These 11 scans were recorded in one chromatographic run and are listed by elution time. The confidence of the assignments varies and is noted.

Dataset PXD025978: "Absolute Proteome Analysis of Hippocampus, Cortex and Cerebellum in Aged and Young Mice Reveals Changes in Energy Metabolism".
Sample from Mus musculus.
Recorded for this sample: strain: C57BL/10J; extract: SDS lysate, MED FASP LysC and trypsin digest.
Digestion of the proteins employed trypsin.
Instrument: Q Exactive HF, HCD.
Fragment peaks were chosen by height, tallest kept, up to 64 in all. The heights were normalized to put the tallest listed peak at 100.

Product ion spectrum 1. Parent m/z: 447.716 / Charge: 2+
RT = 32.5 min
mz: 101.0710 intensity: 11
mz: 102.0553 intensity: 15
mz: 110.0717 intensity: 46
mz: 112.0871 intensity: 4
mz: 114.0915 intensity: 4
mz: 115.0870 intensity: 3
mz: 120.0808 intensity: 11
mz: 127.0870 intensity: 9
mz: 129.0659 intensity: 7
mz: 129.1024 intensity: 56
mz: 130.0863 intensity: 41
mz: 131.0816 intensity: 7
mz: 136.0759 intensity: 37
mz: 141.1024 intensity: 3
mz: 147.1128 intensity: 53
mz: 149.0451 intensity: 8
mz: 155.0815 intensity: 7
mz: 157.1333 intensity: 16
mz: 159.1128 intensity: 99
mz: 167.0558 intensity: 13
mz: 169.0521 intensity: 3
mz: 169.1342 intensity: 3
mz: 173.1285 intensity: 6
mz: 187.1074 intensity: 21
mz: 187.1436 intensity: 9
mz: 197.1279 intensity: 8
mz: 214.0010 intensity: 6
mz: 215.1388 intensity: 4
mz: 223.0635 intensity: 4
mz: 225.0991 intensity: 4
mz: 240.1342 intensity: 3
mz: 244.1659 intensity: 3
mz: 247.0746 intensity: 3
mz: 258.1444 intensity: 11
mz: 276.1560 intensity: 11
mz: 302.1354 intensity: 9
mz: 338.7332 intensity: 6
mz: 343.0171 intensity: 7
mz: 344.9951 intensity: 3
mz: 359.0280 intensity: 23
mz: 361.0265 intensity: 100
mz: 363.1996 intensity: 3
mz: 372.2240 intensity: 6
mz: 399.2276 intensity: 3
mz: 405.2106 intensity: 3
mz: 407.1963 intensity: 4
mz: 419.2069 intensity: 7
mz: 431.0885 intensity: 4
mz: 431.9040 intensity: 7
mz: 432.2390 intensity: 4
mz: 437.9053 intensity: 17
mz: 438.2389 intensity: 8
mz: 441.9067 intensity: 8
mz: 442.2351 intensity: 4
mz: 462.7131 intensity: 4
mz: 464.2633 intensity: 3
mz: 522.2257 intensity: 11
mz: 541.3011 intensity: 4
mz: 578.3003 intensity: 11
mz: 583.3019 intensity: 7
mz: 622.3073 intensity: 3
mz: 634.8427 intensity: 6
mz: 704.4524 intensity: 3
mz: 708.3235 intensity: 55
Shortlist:
#1 SVSVDMEK [0.98]
From protein: Dystonin (Dst, Q91ZU6)
Protein positions: 5912-5919
Taxon: Mus musculus
What each peak is:
immonium E	102.0553
y1-18	129.1024
y1-17	130.0863
y1	147.1128
a2	159.1128
b2	187.1074
y2-18	258.1444
y2	276.1560
SVD internal	302.1354
y3	407.1963
y4	522.2257
y6	708.3235

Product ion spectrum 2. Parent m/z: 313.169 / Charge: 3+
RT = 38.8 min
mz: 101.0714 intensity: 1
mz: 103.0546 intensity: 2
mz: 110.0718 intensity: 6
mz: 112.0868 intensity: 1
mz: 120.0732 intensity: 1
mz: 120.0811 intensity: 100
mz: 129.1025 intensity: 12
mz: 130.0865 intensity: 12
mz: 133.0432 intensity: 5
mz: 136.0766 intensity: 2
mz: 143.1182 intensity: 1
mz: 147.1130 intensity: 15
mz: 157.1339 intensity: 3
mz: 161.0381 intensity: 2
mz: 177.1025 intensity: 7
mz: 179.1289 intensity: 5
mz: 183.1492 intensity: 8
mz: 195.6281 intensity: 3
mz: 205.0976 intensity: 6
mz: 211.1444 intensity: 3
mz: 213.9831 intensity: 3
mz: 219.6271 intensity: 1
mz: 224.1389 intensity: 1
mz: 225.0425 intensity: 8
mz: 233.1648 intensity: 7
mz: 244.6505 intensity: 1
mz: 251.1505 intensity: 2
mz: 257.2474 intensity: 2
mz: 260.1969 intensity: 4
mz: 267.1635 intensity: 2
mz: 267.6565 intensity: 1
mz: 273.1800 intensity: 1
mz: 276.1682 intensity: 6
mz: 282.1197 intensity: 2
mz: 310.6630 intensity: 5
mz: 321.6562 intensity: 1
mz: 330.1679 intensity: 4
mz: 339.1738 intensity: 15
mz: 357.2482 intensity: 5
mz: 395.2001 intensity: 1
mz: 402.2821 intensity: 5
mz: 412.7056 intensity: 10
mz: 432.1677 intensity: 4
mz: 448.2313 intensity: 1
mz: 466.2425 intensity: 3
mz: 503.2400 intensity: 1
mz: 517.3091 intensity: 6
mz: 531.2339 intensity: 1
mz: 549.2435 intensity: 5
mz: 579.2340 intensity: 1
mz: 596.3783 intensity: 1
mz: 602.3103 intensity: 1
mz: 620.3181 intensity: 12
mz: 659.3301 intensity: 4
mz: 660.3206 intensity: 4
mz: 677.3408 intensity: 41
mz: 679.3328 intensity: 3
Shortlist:
#1 IFGCDRVK [0.99]
From protein: Aminomethyltransferase, mitochondrial (Amt, Q8CFA2)
Protein positions: 89-96
Taxon: Mus musculus
What each peak is:
immonium R-17	112.0868
immonium F	120.0811
y1-18	129.1025
y1-17	130.0865
GC-28 internal	133.0432
y1	147.1130
GC internal	161.0381
FG-28 internal	177.1025
FG internal	205.0976
a2	233.1648
y5(2+)	310.6630
y6-18(2+)	330.1679
y6(2+)	339.1738
y3	402.2821
y7(2+)	412.7056
GCDR internal	432.1677
y4	517.3091
y5-18	602.3103
y5	620.3181
y6-18	659.3301
y6	677.3408

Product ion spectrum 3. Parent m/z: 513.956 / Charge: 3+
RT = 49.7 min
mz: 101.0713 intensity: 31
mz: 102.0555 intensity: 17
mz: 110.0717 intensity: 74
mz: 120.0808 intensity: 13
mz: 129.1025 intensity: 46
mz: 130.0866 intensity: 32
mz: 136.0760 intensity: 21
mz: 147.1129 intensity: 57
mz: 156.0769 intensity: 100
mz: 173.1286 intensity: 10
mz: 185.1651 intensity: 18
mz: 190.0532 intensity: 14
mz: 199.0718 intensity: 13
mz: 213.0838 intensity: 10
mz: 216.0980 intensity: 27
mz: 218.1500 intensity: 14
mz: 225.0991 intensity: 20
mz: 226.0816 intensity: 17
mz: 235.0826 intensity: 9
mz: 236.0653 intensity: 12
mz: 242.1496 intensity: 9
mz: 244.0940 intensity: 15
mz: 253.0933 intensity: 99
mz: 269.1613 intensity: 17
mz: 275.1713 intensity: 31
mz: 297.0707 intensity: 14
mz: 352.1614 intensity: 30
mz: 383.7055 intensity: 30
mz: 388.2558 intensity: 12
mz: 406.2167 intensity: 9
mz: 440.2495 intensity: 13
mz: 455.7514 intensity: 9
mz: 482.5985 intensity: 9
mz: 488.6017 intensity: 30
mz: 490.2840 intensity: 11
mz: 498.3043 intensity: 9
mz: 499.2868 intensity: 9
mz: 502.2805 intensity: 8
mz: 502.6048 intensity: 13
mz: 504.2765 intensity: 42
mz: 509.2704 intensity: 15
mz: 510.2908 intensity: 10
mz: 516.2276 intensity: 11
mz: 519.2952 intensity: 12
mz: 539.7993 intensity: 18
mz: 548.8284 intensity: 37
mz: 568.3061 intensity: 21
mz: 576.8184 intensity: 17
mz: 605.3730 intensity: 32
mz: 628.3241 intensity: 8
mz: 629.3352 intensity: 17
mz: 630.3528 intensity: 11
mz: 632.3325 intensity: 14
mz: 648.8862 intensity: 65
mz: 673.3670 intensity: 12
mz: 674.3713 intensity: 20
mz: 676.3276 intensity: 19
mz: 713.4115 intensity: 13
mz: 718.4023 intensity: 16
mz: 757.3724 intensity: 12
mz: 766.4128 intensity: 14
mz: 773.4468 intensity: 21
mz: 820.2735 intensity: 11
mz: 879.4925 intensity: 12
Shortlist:
#1 NESLTVRLHETLK [0.99]
From protein: Nuclear mitotic apparatus protein 1 (Numa1, E9Q7G0)
Protein positions: 283-295
Taxon: Mus musculus
What each peak is:
immonium E	102.0555
immonium H	110.0717
y1-18	129.1025
y1-17	130.0866
y1	147.1129
a2	216.0980
b2-18	226.0816
b2	244.0940
y4	490.2840
y8(2+)	498.3043
y9(2+)	548.8284
y10(2+)	605.3730
y11(2+)	648.8862
y12(2+)	713.4115

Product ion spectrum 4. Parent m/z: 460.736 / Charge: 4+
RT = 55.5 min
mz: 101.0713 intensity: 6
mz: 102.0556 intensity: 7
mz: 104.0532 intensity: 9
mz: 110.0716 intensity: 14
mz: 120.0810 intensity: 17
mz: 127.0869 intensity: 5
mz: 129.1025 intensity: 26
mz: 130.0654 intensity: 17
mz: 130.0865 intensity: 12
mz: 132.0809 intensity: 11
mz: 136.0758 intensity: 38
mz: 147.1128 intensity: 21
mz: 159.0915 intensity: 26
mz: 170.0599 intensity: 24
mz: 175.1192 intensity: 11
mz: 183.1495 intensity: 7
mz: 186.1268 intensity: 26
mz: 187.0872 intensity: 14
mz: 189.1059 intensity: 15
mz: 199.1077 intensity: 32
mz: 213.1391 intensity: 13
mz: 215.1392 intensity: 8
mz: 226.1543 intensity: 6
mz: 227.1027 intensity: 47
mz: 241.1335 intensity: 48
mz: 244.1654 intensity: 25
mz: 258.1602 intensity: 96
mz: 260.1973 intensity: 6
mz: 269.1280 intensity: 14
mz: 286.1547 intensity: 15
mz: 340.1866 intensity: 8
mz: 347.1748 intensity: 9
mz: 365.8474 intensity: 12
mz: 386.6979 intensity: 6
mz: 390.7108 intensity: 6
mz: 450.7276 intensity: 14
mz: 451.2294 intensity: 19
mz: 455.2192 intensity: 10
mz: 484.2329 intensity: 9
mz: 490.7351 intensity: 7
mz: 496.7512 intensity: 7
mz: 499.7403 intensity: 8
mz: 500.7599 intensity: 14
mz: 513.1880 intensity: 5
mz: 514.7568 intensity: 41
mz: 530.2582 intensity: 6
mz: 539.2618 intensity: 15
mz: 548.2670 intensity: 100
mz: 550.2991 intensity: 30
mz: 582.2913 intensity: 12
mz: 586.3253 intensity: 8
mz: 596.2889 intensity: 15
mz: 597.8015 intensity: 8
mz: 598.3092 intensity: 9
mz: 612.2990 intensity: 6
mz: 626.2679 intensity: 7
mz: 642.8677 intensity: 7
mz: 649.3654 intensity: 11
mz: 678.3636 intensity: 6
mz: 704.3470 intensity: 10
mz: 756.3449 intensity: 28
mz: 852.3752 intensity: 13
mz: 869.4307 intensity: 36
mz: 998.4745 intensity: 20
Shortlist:
#1 RRLDQCQQYVVFER [0.90]
What each peak is:
immonium Q	101.0713
immonium E	102.0556
immonium F	120.0810
immonium Y	136.0758
y1	175.1192
y2-18	286.1547
b6(2+)	386.6979
b7(2+)	450.7276
y3	451.2294
b8(2+)	514.7568
y4	550.2991
b9(2+)	596.2889
y5	649.3654

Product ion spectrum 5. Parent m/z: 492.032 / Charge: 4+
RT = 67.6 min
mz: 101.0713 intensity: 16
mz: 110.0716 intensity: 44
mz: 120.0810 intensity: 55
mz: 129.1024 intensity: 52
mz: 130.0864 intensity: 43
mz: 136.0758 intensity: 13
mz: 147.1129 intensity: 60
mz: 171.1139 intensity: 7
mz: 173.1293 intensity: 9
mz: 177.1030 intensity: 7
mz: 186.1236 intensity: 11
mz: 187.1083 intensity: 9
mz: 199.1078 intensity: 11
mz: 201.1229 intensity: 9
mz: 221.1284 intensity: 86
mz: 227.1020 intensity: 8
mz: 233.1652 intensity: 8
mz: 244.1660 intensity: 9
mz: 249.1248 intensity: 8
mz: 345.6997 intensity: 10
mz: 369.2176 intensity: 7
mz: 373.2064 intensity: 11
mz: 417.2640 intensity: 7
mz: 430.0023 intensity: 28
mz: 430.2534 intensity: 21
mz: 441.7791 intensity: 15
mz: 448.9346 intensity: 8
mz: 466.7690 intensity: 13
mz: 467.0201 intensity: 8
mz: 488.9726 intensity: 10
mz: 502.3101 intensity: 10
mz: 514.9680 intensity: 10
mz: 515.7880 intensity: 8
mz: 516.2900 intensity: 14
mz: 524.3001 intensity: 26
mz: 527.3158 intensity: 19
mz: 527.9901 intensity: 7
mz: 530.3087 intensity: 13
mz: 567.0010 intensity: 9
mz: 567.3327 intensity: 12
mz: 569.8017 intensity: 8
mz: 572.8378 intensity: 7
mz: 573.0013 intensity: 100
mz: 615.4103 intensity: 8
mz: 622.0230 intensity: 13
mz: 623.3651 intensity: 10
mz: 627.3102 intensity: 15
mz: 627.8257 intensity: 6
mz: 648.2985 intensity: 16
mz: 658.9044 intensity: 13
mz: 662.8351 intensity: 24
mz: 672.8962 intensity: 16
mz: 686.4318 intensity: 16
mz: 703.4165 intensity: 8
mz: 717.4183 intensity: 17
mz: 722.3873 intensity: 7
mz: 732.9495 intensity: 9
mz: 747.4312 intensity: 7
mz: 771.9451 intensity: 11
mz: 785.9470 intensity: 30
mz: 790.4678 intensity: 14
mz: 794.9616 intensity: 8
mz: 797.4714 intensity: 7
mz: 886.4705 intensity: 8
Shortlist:
#1 TFHDLVRVIRQQVPEK [0.90]
From protein: Ras-related protein M-Ras (Mras, O08989)
Protein positions: 167-182
Taxon: Mus musculus
What each peak is:
immonium Q	101.0713
immonium H	110.0716
immonium F	120.0810
y1-18	129.1024
y1-17	130.0864
y1	147.1129
y3(2+)	187.1083
PE-28 internal	199.1078
a2	221.1284
PE internal	227.1020
b2	249.1248
y3	373.2064
y14(4+)	430.0023
y14(4+) isotope	430.2534
y15(4+)	466.7690
y15(4+) isotope	467.0201
y12(3+)	488.9726
y13(3+)	527.3158
y14(3+)	573.0013
y15(3+)	622.0230
y12(2+)	732.9495
b12(2+)	747.4312
y13(2+)	790.4678

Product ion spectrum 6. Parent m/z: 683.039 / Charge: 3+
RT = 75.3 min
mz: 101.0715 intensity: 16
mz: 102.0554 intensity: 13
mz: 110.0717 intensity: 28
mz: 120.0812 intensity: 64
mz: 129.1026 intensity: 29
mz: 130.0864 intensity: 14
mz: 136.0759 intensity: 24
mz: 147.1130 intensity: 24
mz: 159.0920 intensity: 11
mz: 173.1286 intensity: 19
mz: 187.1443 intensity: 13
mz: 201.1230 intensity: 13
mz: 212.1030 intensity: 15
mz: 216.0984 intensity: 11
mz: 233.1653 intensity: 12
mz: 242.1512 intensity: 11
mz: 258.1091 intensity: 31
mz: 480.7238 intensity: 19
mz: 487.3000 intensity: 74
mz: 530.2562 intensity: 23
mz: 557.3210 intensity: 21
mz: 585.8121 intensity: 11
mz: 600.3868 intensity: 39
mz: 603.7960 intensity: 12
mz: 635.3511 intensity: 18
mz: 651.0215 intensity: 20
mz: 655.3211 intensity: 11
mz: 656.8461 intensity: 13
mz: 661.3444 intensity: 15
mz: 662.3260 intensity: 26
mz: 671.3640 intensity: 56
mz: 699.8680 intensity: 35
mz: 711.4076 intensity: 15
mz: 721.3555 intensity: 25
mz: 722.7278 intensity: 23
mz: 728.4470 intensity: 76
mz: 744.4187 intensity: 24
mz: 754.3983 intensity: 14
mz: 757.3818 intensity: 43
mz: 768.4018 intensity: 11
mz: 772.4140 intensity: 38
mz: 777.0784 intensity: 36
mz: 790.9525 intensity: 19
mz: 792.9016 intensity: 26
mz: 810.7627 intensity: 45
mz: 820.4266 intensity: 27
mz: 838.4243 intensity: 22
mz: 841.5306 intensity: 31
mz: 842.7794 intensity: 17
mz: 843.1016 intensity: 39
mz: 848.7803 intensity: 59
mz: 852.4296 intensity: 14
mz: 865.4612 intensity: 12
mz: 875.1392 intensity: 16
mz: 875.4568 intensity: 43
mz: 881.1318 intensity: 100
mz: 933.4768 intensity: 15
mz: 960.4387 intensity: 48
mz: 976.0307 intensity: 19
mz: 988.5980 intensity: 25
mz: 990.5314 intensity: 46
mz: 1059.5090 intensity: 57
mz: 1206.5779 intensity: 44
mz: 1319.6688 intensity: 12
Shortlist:
#1 DSSGRQLSEVFIQLPSRK [0.90]
What each peak is:
immonium Q	101.0715
immonium E	102.0554
immonium F	120.0812
y1-18	129.1026
y1-17	130.0864
y1	147.1130
b9(2+)	480.7238
y4	487.3000
b10(2+)	530.2562
y5	600.3868
b11(2+)	603.7960
y6-17	711.4076
y6	728.4470
b15-18(2+)	820.4266
y7	841.5306
b9	960.4387
y8	988.5980
b10	1059.5090
b11	1206.5779
b12	1319.6688

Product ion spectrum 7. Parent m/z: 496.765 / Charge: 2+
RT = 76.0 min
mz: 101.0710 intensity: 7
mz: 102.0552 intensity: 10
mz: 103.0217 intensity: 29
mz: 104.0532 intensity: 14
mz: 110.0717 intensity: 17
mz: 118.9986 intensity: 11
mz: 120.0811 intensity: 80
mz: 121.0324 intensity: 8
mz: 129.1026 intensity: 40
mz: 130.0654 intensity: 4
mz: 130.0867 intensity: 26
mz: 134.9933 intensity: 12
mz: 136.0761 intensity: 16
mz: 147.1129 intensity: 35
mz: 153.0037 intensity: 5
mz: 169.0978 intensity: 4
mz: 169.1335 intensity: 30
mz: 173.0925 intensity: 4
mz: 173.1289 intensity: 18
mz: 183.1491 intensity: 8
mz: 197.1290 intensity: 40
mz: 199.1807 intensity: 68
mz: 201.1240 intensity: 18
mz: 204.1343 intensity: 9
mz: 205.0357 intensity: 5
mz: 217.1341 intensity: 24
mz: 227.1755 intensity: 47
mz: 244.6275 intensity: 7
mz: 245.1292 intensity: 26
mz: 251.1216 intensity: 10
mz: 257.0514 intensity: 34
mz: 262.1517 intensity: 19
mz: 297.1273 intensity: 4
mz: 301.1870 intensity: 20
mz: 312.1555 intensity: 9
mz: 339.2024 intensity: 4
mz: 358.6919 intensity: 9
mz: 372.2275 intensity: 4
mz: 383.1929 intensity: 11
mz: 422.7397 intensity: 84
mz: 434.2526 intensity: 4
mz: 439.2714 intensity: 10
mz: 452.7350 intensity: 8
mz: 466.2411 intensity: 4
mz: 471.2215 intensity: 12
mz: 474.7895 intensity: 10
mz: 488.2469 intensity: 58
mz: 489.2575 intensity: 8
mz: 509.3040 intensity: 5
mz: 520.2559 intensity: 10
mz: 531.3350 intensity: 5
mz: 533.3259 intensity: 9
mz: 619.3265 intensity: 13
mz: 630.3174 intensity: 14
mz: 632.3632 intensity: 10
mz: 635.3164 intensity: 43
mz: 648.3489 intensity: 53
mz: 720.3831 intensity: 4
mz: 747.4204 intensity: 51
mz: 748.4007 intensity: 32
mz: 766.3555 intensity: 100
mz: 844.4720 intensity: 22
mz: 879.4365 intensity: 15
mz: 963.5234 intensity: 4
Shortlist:
#1 LLMFPESR [0.99]
From protein: Exocyst complex component 8 (Exoc8, Q6PGF7)
Protein positions: 244-251
Taxon: Mus musculus
What each peak is:
immonium E	102.0552
immonium M	104.0532
immonium F	120.0811
a2	199.1807
b2	227.1755
y4(2+)	244.6275
y2	262.1517
y4-17	471.2215
y4	488.2469
LMFP internal	489.2575
y5	635.3164
y6	766.3555
y7	879.4365

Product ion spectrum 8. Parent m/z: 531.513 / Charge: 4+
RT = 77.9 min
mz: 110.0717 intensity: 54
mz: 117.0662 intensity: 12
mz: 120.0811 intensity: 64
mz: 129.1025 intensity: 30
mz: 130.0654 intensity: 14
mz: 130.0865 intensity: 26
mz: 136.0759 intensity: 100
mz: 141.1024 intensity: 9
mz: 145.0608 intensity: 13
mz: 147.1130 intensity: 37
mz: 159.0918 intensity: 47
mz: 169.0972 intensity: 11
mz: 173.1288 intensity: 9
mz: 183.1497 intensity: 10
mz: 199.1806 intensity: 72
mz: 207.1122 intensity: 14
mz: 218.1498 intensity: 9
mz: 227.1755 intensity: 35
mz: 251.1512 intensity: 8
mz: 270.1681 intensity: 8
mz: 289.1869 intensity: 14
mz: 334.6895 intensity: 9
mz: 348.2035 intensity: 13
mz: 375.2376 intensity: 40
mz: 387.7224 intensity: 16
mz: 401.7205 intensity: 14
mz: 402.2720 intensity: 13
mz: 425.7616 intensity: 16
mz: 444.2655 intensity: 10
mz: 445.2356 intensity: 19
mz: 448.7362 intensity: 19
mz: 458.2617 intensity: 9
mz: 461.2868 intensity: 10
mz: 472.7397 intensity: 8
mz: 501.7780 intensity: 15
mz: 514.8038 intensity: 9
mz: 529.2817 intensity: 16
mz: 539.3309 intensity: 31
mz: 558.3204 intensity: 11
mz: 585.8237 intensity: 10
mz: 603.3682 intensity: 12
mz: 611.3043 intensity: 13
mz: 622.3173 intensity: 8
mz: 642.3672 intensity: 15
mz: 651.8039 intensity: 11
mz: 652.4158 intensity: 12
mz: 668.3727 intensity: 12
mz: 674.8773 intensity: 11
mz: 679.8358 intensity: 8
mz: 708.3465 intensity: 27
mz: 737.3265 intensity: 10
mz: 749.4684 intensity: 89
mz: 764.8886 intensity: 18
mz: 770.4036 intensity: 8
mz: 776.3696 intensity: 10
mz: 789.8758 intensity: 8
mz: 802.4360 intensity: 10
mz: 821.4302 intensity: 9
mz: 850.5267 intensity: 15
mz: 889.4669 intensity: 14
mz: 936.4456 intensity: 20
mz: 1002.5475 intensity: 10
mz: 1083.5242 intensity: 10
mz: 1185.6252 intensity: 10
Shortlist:
#1 GSFSLSVRDYDPMHGDVIK [0.90]
From protein: Tyrosine-protein kinase Lyn (Lyn, P25911)
Protein positions: 163-181
Taxon: Mus musculus
What each peak is:
immonium H	110.0717
a2	117.0662
immonium F	120.0811
y1-18	129.1025
y1-17	130.0865
immonium Y	136.0759
b2	145.0608
y1	147.1130
y6(2+)	334.6895
y8(2+)	448.7362
y16(3+)	611.3043
y6	668.3727
prec(3+)	708.3465

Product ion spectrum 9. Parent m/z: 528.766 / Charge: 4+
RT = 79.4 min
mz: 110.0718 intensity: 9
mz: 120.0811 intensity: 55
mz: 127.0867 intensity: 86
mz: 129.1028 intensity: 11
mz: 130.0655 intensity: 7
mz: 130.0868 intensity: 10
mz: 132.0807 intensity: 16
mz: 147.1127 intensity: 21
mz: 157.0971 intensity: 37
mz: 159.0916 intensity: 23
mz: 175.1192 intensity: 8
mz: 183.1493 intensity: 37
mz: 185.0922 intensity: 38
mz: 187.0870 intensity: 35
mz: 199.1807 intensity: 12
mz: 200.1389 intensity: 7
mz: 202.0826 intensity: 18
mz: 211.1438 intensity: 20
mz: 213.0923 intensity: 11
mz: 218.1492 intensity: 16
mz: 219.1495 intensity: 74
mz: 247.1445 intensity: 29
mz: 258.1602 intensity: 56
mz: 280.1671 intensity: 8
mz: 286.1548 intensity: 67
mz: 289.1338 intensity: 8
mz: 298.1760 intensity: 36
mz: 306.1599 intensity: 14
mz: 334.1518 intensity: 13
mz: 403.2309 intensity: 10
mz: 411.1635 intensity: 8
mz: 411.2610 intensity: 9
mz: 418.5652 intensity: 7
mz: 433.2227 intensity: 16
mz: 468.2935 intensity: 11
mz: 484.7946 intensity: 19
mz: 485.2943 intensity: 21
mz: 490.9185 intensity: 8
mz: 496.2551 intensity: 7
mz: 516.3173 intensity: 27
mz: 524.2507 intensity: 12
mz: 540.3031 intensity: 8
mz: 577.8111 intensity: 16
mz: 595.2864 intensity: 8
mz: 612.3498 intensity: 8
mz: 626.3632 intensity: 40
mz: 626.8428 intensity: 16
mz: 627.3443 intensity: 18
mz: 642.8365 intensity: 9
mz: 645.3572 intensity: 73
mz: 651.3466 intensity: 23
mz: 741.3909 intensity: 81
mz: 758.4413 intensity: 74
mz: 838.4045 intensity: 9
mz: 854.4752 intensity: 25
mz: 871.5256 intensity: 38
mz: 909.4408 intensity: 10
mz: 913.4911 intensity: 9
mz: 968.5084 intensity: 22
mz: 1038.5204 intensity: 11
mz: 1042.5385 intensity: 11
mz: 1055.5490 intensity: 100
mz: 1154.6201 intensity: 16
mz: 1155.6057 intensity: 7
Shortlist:
#1 VAHSFNCTPIEGMLSHQLK [0.90]
From protein: Proliferation-associated protein 2G4 (Pa2g4, P50580)
Protein positions: 173-191
Taxon: Mus musculus
What each peak is:
immonium H	110.0718
immonium F	120.0811
y1-18	129.1028
y1-17	130.0868
y1	147.1127
y5	612.3498
y11(2+)	626.8428
y11(2+) isotope	627.3443
y8	913.4911
y9	1042.5385
y10	1155.6057
Probable second peptide in the scan: SPLLEIVER, charge 2, m/z 528.31; its peaks: y1 175.1192, b2 185.0922, b3 298.1760, y3 403.2309, b4 411.2610, y4 516.3173, b5 540.3031, y5 645.3572, y6 758.4413, y7 871.5256

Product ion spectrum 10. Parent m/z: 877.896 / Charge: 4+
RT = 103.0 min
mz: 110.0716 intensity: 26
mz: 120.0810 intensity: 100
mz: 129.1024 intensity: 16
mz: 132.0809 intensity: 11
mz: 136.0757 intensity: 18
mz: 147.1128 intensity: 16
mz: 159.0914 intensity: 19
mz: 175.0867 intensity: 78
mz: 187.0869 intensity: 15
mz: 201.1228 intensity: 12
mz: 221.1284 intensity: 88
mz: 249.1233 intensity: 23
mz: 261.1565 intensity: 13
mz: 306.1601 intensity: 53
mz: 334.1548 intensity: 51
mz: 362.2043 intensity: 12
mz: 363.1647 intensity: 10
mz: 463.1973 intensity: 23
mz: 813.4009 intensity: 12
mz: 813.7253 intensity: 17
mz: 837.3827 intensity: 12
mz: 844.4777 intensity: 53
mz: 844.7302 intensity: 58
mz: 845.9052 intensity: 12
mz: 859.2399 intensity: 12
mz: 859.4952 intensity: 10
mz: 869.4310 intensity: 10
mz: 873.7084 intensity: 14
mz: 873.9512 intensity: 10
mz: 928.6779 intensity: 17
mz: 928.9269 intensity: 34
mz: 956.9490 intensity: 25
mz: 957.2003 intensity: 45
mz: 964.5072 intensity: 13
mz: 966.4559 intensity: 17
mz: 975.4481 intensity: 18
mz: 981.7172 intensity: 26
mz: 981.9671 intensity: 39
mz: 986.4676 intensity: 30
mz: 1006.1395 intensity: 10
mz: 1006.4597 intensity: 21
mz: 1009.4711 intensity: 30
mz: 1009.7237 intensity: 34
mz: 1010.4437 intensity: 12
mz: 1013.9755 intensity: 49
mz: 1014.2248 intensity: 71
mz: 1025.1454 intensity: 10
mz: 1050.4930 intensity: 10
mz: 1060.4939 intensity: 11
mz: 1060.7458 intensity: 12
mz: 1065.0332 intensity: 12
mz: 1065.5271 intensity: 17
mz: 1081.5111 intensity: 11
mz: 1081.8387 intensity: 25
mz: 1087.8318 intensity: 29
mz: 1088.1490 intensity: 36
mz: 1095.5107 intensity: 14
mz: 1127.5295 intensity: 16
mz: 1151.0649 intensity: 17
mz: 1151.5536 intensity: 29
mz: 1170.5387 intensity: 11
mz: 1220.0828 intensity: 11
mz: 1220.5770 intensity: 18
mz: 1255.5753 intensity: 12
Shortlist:
#1 TFNMDEYVGLPRDHPESYHSFMWNNFFK [0.60]
What each peak is:
immonium H	110.0716
immonium F	120.0810
y1-18	129.1024
immonium Y	136.0757
y1	147.1128
immonium W	159.0914
y3(2+)	221.1284
b2	249.1233
b3	363.1647
y7	986.4676

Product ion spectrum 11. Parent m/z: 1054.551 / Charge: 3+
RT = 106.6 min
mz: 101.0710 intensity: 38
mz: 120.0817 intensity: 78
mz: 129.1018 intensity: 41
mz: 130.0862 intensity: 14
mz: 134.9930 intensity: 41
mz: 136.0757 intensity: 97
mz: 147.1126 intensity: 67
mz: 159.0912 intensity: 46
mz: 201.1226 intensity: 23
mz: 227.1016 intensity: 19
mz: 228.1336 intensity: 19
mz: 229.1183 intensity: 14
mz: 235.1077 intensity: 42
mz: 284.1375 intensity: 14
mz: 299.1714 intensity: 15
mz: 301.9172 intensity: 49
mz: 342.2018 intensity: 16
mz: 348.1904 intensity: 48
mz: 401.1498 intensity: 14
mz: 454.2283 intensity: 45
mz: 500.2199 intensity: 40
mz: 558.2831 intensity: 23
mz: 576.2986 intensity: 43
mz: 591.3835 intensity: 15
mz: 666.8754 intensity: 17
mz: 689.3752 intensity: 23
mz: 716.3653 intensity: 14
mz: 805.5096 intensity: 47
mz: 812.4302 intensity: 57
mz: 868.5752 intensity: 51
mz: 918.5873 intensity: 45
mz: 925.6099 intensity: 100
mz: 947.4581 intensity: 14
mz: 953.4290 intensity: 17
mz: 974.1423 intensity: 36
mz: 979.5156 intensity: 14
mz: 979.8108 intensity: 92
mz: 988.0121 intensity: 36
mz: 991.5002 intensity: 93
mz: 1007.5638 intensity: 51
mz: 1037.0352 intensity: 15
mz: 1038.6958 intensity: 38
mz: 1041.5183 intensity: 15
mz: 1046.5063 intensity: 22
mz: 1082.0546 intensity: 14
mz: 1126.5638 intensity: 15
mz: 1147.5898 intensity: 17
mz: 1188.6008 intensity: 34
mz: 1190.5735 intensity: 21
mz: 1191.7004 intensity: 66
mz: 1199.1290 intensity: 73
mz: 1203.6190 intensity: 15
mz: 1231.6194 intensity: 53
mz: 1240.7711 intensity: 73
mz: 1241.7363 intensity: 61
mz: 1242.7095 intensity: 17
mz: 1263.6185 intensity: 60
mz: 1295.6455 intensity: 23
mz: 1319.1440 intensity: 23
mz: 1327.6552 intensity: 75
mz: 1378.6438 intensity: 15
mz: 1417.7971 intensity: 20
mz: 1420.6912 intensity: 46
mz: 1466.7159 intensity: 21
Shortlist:
#1 SFLLDLPM(ox)GDVPMDGMSVSDLGPVVLSLLK [0.35]
#2 SFLLDLPMGDVPMDGM(ox)SVSDLGPVVLSLLK [0.30]
#3 SFLLDLPMGDVPM(ox)DGMSVSDLGPVVLSLLK [0.25]
The doubt is over which residue is modified.
From protein: NmrA-like family domain-containing protein 1 (Nmral1, Q8K2T1)
Protein positions: 183-212
Taxon: Mus musculus
What each peak is, taking the likeliest candidate:
immonium F	120.0817
y1-18	129.1018
y1-17	130.0862
y1	147.1126
b2	235.1077
LLD internal	342.2018
b3	348.1904
PMDG internal	401.1498
b5-18	558.2831
b5	576.2986
b6	689.3752
y8	868.5752
y9	925.6099
y19(2+)	979.5156
y10	1038.6958
b10-64	1041.5183
y23(2+)	1188.6008
y12	1240.7711